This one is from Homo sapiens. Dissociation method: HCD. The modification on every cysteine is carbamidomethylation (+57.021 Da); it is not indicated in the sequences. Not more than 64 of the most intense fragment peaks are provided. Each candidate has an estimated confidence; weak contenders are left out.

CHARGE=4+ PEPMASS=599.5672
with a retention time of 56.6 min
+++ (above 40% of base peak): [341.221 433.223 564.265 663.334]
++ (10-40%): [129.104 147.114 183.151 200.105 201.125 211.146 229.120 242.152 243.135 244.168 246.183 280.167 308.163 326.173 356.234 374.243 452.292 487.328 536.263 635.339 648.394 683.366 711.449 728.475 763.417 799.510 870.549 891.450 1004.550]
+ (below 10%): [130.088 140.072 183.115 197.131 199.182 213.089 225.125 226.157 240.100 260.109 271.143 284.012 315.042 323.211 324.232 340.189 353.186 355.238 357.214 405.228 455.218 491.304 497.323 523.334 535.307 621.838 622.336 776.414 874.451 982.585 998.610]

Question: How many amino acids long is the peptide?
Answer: 20 residues.

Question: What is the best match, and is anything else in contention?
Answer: RFEMVLDLMQQLQDLGHPPK
ID confidence: 99%
Other candidates: nothing close

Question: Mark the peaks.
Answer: 129.104 -> y1-H2O; 130.088 -> y1-NH3; 147.114 -> y1; 201.125 -> internal LD-CO; 226.157 -> y2-H2O; 229.120 -> internal LD; 242.152 -> internal QL; 244.168 -> y2; 260.109 -> internal MQ; 323.211 -> y3-H2O; 341.221 -> y3; 405.228 -> a3; 433.223 -> b3; 535.307 -> y5; 564.265 -> b4; 621.838 -> y11-H2O²⁺; 622.336 -> y11-NH3²⁺; 635.339 -> a5; 648.394 -> y6; 663.334 -> b5; 763.417 -> y7; 776.414 -> b6; 874.451 -> y8-NH3; 891.450 -> b7

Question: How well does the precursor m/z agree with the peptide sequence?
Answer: The error is +8.7 ppm, given a calculated m/z of 599.5620.

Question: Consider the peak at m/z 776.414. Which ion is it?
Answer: Peak m/z 776.414 -> b6: the first 6 residues (RFEMVL), charge 1+.

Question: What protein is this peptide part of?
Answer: Peroxisomal biogenesis factor 19 (PEX19, P40855), residues 247 to 266.